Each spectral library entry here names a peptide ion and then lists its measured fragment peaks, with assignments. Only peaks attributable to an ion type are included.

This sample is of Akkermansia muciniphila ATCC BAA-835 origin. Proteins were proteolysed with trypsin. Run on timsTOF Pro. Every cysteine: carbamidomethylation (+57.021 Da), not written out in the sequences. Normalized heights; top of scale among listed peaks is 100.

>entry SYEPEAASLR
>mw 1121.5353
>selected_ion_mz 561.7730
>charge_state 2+
223.108 <14> [a2]
251.103 <9> [b2]
352.151 <2> [a3]
375.235 <5> [y3]
380.145 <11> [b3]
446.271 <7> [y4]
517.307 <12> [y5]
628.336 <2> [y6-18]
646.350 <8> [y6]
726.376 <2> [y7-17]
743.402 <100> [y7]
854.426 <3> [y8-18]
872.443 <19> [y8]
1122.545 <2> [parent]
//
Estimated probability: 99%